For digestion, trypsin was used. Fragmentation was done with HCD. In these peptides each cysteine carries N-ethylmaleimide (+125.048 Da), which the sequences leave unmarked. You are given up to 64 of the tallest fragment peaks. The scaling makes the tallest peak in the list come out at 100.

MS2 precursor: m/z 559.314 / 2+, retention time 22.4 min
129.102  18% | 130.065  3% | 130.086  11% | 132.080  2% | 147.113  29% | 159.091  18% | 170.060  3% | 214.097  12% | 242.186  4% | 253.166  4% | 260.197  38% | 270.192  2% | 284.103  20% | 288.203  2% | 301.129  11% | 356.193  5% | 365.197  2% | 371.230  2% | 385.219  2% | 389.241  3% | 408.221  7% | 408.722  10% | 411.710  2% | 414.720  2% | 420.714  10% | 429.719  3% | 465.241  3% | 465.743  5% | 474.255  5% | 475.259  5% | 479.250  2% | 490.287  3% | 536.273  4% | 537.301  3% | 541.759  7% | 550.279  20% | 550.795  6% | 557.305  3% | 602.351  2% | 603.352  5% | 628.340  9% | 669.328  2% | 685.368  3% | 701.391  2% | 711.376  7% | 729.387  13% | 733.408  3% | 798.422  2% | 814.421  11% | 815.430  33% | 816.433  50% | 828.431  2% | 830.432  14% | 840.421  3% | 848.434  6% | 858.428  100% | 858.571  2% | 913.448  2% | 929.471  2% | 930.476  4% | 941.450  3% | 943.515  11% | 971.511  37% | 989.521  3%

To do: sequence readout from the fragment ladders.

For the precursor at m/z 559.314 in charge state 2+, the neutral mass is 1116.613 Da.

We read the y series from the C-terminus, starting from water plus a proton (19.018):
y1 147.113: +128.095 = K
y2 260.197: +113.084 = L/I
y3 389.241: +129.044 = E
y4 490.287: +101.046 = T
y? 733.408: +243.121 = possibly D + K, or R + S
y? 848.434: +115.026 = D
Beyond the last y ion, up to the whole peptide (MH+): 269.19 = possibly L/I + R

From a start of one proton (1.007), the b ions read from the N-terminal end:
b2 270.192: +269.185 = possibly L/I + R
b3 385.219: +115.027 = D
b5 557.305: +172.086 = possibly A + T
b6 628.340: +71.035 = A
b7 729.387: +101.047 = T
b8 858.428: +129.041 = E
b9 971.511: +113.083 = L/I
(MH+ - H2O) less the final b ion: 128.10 = K

Sequence with mass gaps: <gap 269.185>D<gap 172.086>ATELK. L = Leu or Ile.

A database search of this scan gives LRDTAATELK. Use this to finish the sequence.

269.185 Da is LR, whose residues add up to 269.185.
172.086 Da is TA, whose residues add up to 172.085.
Its calculated mass is 1116.614 Da, and the precursor gives 1116.613.

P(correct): 99%
Marked peaks: 129.102 (y1-H2O) | 130.086 (y1-NH3) | 147.113 (y1) | 242.186 (y2-H2O) | 253.166 (b2-NH3) | 260.197 (y2) | 270.192 (b2) | 356.193 (b7-H2O^2+) | 365.197 (b7^2+) | 371.230 (y3-H2O) | 385.219 (b3) | 389.241 (y3) | 420.714 (b8-H2O^2+) | 429.719 (b8^2+) | 490.287 (y4) | 550.795 (p-NH3^2+) | 557.305 (b5) | 628.340 (b6) | 701.391 (a7) | 711.376 (b7-H2O) | 729.387 (b7) | 733.408 (y7) | 830.432 (y8-H2O) | 840.421 (b8-H2O) | 848.434 (y8) | 858.428 (b8) | 943.515 (a9) | 971.511 (b9)